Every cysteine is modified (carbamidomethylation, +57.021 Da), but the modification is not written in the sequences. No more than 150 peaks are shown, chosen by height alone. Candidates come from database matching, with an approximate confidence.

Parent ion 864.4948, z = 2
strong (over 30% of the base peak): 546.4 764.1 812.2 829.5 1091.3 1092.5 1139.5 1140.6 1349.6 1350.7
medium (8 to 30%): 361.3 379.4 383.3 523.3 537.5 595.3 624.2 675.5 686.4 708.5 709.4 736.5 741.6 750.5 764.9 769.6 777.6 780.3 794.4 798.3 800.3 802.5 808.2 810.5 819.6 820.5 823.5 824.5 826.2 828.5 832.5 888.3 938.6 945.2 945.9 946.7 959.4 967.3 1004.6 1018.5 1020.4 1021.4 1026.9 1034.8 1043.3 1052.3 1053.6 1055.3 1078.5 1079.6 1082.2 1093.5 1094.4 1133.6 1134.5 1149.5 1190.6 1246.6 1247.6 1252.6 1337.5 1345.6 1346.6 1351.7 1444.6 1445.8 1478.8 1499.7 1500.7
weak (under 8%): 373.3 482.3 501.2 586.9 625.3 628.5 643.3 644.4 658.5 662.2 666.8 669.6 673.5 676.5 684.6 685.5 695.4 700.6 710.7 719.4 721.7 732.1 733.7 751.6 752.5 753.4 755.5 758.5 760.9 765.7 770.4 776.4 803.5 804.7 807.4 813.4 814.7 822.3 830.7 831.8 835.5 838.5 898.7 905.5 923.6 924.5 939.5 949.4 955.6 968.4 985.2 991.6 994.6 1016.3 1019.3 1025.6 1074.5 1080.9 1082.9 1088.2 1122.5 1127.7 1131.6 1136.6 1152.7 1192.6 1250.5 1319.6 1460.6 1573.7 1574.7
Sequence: K[Label:13C(6)15N(2)]LEPISNDDLLVVEK[Label:13C(6)15N(2)] [99%]
Modifications: a heavy SILAC label on K1 and a heavy SILAC label on K15
Calculated mass: 1726.9688 Da
Matched intensity: 29%
Cleavages seen: 10 of 14
Organism: Homo sapiens
Measured neutral mass: 1726.975 Da
Residues the ladder does not order: K1-L2, N7-D8, V13-K15
Interpreted peaks: y3 = 383.3; y4 = 482.3; y5 = 595.3; y6 = 708.5; y7 = 823.5; y9 = 1052.3; y10 = 1139.5; y11 = 1252.6; y12 = 1349.6; y12++ = 675.5; y13 = 1478.8; b8 = 905.5; b9 = 1020.4; b10 = 1133.6; b11 = 1246.6; b12 = 1345.6; y10-NH3 = 1122.5; y13-H2O = 1460.6; b8-NH3 = 888.3; y6 M+1 = 709.4; y7 M+1 = 824.5; b9 M+1 = 1021.4; b10 M+1 = 1134.5; y10 M+1 = 1140.6; b11 M+1 = 1247.6; b12 M+1 = 1346.6; y12 M+1 = 1350.7

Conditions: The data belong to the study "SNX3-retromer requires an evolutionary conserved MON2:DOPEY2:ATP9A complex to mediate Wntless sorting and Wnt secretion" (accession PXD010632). Source species: Homo sapiens. Conditions of this sample: strain: RPE-1; material: cell lysate; extract: GFP nanotrap immunoprecipitation; silac channels: GFP (light), GFP-SNX3 (medium), GFP-SNX12 (heavy). For digestion, trypsin was used. For these measurements the instrument was LTQ Orbitrap Velos and fragmentation was done by CID. Fragment m/z values are accurate only to about 0.5.